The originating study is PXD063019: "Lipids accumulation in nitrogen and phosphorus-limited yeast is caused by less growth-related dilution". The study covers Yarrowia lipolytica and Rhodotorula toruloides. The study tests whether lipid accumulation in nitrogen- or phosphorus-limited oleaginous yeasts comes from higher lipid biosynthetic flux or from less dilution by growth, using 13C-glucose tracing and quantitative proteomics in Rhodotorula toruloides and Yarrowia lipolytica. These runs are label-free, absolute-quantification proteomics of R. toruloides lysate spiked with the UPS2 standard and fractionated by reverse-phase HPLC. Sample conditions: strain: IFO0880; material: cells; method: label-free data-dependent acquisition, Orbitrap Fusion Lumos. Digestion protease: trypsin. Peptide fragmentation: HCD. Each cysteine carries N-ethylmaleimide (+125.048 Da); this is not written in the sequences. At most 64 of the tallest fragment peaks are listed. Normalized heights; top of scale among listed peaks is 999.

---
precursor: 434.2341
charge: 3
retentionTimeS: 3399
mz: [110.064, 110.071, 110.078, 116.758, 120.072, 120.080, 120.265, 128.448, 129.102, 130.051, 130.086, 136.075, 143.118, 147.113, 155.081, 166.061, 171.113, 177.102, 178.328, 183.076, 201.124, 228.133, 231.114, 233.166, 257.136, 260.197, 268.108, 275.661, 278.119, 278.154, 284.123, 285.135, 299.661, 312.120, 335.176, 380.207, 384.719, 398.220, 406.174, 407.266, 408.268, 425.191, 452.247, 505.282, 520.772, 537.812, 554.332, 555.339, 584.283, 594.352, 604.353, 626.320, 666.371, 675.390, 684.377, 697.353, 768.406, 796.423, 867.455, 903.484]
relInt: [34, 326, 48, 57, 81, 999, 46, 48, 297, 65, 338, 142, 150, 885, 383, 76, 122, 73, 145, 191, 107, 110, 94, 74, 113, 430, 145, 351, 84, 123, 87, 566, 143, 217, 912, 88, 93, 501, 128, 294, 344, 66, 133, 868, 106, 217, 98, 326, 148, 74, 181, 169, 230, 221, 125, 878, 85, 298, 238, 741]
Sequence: LFHPMAVAVGMK
Certainty: 0.99
Chemical formula: C60H97N15O13S2; Monoisotopic mass: 1299.6832 Da; Share of listed intensity explained: 63%; Bonds covered: 9 of 11; Neutral mass: 1299.680 Da; Cleavage: one end was not made by the enzyme; Order not shown by the fragments: L1-F2, P4-M5
Matched peaks:
- imm H, 110.071
- imm F, 120.080
- y1-H2O+, 129.102
- y1-NH3+, 130.086
- internal AV-CO, 143.118
- y1+, 147.113
- internal AV, 171.113
- internal AVG, 228.133
- a2+, 233.166
- y2+, 278.154
- internal FH, 285.135
- y3+, 335.176
- b3-H2O+, 380.207
- b3+, 398.220
- y9++, 452.247
- y5+, 505.282
- y10++, 520.772
- y6+, 604.353
- b5+, 626.320
- y7+, 675.390
- b6+, 697.353
- b7+, 796.423
- b8+, 867.455
- y9+, 903.484